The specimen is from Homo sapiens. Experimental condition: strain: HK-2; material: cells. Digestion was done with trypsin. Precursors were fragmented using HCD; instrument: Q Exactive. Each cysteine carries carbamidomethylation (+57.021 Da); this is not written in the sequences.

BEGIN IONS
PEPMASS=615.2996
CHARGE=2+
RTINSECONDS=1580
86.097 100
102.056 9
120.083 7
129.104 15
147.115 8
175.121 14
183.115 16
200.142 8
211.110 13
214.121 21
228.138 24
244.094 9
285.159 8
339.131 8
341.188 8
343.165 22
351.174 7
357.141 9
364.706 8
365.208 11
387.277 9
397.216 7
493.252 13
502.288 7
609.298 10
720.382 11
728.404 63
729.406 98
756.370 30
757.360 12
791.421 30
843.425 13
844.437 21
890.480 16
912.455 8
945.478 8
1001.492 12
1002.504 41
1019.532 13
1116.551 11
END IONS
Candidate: ESTGVFTTMEK [80%]
Assignments: {"a1": 102.056, "imm. F": 120.083, "y1-H2O": 129.104, "y1": 147.115, "b4-H2O": 357.141, "y5": 609.298, "y6": 756.370, "y8": 912.455}